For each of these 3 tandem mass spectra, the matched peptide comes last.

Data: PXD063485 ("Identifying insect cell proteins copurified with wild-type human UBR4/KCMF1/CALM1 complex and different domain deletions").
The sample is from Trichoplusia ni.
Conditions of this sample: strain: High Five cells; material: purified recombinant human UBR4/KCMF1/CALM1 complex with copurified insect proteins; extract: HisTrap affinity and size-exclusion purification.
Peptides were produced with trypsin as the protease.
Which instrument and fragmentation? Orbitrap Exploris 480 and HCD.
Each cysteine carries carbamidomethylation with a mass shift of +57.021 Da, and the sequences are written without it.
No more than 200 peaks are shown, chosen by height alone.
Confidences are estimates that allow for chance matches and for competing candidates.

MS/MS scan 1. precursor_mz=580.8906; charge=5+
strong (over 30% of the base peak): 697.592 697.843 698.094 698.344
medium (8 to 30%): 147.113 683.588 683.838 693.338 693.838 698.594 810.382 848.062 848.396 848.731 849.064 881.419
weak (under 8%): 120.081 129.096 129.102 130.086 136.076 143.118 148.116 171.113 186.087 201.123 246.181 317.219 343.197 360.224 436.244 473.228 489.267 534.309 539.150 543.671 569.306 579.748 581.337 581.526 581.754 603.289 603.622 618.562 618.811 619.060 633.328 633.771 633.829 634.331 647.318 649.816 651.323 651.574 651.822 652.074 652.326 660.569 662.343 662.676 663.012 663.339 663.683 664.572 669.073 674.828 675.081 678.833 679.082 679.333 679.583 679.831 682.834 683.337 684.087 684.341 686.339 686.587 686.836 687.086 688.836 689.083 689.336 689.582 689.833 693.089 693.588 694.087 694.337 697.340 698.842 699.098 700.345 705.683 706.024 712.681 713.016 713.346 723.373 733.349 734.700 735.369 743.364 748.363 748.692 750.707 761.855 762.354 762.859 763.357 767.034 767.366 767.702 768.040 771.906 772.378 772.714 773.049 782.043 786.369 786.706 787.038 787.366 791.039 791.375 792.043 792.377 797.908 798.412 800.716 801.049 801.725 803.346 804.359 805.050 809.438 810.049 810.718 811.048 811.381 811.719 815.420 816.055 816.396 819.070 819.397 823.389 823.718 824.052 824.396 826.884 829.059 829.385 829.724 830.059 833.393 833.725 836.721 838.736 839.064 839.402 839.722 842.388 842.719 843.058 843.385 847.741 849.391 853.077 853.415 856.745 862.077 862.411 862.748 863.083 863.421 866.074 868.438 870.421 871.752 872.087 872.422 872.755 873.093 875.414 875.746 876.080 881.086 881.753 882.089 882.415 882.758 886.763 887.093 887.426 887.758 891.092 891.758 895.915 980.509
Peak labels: y12++ = 697.843; y12++ 13C = 698.344; y1 = 147.113; b6-NH3 = 683.337; y1-H2O = 129.102; y1-NH3 = 130.086; y12++ 13C2 = 698.842; y11++ = 633.328; y17+++ 13C = 662.676; imm Y = 136.076; y17+++ = 662.343; y11++ 13C = 633.829; y17+++ 13C2 = 663.012; y2 = 246.181; b2 = 171.113; y12-NH3++ = 689.336; imm F = 120.081; y3 = 360.224; y14++ = 797.908; y20+++ 13C2 = 773.049; b22+++ = 847.741; y12-NH3++ 13C = 689.833; a2 = 143.118; y20+++ 13C = 772.714; y11++ 13C2 = 634.331; y14++ 13C = 798.412; y9 = 980.509; y4 = 489.267; b12++ = 697.340; y20+++ = 772.378; y1 13C = 148.116; y6 = 723.373; GQMR internal = 473.228; y3-NH3 = 343.197
Best hit: IGQMRNSESFRSIEERVGTAYENVK
Conf.: fairly confident
Precursor mass error: -2.8 ppm | Bonds covered: 13 of 24 | Protein: Tumor protein D54 isoform X1 (LOC113501754, A0A7E5WF38) | Protein's organism: Trichoplusia ni | Neutral mass: 2899.417 Da | Residues the ladder does not order: I1-G2, Q3-R5, N6-E8, S9-R11, E15-R16, V17-T19, A20-Y21

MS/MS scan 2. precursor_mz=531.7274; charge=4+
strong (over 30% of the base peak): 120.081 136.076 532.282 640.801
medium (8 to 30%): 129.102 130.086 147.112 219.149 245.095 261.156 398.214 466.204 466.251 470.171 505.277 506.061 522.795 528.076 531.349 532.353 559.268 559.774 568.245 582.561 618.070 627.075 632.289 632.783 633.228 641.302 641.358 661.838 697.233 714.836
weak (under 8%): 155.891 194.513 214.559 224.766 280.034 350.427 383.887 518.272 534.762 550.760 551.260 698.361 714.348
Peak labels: imm Y = 136.076; imm F = 120.081; y10++ = 640.801; y1-H2O = 129.102; y10++ 13C = 641.302; y2 = 261.156; y9++ = 559.268; y1 = 147.112; b4-CH4SO = 470.171; y1-NH3 = 130.086; y10-NH3++ = 632.289; b5 = 697.233; y3 = 398.214; b2 = 245.095; y9++ 13C = 559.774; y9-NH3++ = 550.760; y9-NH3++ 13C = 551.260
Best hit: M[Oxidation]PECYFYARFNACHNK
Conf.: fairly confident
Precursor mass error: -0.3 ppm | Bonds covered: 7 of 15 | Protein: Cleavage and polyadenylation specificity factor subunit 4 (LOC113497864, A0A7E5VYL7) | Protein's organism: Trichoplusia ni | Neutral mass: 2122.880 Da | Residues the ladder does not order: M1-P2, E3-Y5, A8-C13

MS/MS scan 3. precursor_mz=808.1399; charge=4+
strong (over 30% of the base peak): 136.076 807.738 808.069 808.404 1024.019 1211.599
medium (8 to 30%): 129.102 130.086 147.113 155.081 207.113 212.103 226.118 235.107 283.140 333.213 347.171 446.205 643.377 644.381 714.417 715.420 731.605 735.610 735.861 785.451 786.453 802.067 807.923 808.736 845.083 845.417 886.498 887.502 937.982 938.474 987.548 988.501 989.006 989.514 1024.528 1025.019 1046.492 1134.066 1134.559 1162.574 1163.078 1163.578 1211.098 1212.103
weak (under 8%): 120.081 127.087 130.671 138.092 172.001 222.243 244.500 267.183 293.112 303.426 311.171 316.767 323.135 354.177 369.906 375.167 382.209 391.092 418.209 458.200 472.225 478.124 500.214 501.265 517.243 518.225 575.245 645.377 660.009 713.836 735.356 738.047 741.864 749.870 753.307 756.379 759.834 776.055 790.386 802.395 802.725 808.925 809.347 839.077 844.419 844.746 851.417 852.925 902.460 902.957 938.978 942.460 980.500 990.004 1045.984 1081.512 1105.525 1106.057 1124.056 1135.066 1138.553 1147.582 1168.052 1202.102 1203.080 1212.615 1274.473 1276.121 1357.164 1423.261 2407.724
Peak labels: y22++ 13C = 1211.599; imm Y = 136.076; y18++ = 1024.019; AGP internal = 226.118; y17++ 13C = 989.006; y22++ = 1211.098; y17++ = 988.501; y22++ 13C2 = 1212.103; y18++ 13C = 1024.528; y1-H2O = 129.102; y21++ 13C = 1163.078; y21++ = 1162.574; y26++++ 13C = 735.610; y16++ = 937.982; y1 = 147.113; y21++ 13C2 = 1163.578; a2 = 207.113; y17++ 13C2 = 989.514; PGG internal = 212.103; y20++ 13C = 1134.559; b2 = 235.107; GPQY internal = 446.205; y20++ = 1134.066; y26++++ 13C2 = 735.861; y1-NH3 = 130.086; GPQ internal = 283.140; PQYE internal = 518.225; y20++ 13C2 = 1135.066; y20+++ = 756.379; b5-NH3 = 500.214; b5 = 517.243; y15++ 13C = 902.957; y22-H2O++ = 1202.102; y14++ = 852.925; y15++ = 902.460; y26++++ = 735.356; PGGY internal = 375.167; y24++ = 1357.164; y14-NH3++ = 844.419; AGPQ internal = 354.177
Best hit: YAGPQYEPGGYATAVQQRSNMTQREDALK
Conf.: fairly confident
Precursor mass error: +1.4 ppm | Bonds covered: 12 of 28 | Protein: Spectrin beta chain, non-erythrocytic 1 isoform X1 (LOC113507246, A0A7E5WZP3) | Protein's organism: Trichoplusia ni | Neutral mass: 3228.530 Da | Residues the ladder does not order: Y1-A2, P4-Q5, Y6-E7, G10-Y11, Q16-L28